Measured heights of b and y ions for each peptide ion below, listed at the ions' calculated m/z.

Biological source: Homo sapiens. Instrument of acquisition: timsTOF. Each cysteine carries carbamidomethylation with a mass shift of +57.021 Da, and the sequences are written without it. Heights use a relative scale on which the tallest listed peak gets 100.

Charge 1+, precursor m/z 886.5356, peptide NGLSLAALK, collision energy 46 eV
  260.197 17 y2
  331.234 17 y3
  372.188 23 b4
  402.271 35 y4
  485.272 61 b5
  515.355 27 y5
  556.309 49 b6
  602.387 30 y6
  627.346 100 b7
  740.430 22 b8

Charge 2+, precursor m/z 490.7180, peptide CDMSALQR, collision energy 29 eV
  276.065 27 b2
  407.105 49 b3
  416.262 69 y3
  487.299 81 y4
  494.137 41 b4
  574.331 100 y5
  705.371 74 y6
  820.398 74 y7

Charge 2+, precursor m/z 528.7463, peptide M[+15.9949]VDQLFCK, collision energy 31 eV
  307.143 24 y2
  362.138 93 b3
  454.212 88 y3
  490.197 53 b4
  603.281 42 b5
  695.354 97 y5
  810.381 100 y6
  909.450 42 y7

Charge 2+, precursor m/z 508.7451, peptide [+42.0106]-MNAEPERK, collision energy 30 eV
  288.101 43 b2
  303.214 20 y2
  359.138 16 b3
  432.257 22 y3
  529.309 100 y4
  658.352 44 y5
  729.389 45 y6
  843.432 20 y7
  870.377 26 b7